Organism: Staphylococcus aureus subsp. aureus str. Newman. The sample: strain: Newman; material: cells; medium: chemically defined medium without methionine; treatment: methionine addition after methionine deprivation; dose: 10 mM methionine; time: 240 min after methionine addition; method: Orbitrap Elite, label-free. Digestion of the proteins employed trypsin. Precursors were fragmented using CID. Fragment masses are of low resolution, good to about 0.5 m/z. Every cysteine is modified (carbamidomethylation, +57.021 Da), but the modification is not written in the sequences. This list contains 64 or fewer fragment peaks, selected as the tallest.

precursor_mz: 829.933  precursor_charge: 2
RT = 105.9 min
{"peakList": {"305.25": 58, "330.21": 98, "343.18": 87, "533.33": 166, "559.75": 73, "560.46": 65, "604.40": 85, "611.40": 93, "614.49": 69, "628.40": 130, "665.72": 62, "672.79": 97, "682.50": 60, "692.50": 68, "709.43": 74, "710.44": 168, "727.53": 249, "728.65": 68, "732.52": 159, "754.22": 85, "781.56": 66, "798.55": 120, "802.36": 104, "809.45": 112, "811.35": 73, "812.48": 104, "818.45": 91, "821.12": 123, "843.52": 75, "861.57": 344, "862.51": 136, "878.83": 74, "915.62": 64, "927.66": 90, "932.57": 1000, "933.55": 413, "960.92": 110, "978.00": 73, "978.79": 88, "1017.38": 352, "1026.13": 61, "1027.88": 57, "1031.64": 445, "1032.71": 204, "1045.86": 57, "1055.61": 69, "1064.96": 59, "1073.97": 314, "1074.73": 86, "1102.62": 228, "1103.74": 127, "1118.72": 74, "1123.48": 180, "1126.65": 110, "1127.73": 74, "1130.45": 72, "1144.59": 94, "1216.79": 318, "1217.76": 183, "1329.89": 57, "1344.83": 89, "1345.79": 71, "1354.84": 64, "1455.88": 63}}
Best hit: unknown